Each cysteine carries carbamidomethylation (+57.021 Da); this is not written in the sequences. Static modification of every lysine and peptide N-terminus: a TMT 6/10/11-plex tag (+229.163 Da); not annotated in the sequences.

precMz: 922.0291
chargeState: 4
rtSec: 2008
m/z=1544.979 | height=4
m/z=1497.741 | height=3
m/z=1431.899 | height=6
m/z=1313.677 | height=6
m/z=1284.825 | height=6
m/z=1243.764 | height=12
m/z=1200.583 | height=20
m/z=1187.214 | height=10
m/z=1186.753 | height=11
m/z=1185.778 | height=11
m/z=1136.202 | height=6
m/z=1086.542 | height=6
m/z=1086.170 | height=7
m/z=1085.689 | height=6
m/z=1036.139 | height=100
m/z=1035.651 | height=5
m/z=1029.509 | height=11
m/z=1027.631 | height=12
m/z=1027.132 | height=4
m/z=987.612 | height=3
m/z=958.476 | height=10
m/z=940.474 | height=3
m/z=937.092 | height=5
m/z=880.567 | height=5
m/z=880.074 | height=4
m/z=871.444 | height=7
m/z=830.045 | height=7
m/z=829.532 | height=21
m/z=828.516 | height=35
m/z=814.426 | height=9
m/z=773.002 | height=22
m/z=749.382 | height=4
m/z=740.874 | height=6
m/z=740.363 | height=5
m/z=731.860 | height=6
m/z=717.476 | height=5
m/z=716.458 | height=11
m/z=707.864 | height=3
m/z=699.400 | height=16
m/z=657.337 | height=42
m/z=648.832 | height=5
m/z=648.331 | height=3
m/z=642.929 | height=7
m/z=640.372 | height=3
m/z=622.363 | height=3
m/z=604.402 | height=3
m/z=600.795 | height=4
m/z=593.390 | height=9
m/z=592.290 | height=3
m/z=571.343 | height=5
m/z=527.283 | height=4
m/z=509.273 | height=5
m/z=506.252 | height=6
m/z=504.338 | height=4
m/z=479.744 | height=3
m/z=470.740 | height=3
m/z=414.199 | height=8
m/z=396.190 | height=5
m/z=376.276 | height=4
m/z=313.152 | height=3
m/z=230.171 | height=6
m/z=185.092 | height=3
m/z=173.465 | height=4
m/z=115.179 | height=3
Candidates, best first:
  INNQN[Deamidated]GSAGNLTTVPTNTILFVKPNLGAK [very high]
Mods: deamidation on N5; Formula: C155[13C]12H277N40[15N]3O49; Calculated monoisotopic mass: 3684.0819 Da; Precursor mass error: +1.5 ppm; Intensity explained: 69%; Precursor neutral mass: 3684.087 Da; Order not fixed by the main ion series: I1-N3, P24-L26, G27-A28
Explained peaks: 376.276 y_1; 504.338 y_3; 828.516 y_6; 1185.778 y_7; 593.390 y_7++; 1284.825 y_8; 642.929 y_8++; 1431.899 y_9; 716.458 y_9++; 1544.979 y_10; 773.002 y_10++; 829.532 y_11++; 880.074 y_12++; 937.092 y_13++; 987.612 y_14++; 1036.139 y_15++; 1085.689 y_16++; 1136.202 y_17++; 571.343 b_3; 699.400 b_4; 814.426 b_5; 871.444 b_6; 958.476 b_7; 1029.509 b_8; 1086.542 b_9; 1200.583 b_10; 1313.677 b_11; 1027.132 y_15-H2O++; 1027.631 y_15-NH3++; 940.474 b_7-H2O; 1497.741 b_13-H2O; 313.152 internal-PTN; 414.199 internal-PTNT; 527.283 internal-PTNTI; 604.402 internal-FVK; 640.372 internal-PTNTIL; 230.171 cleaved tag

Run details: The sample was taken from Chlamydomonas reinhardtii. Experimental condition: material: extracellular vesicles from culture medium. The peptides come from proteins digested with trypsin. Recorded with HCD fragmentation (instrument: Orbitrap Fusion).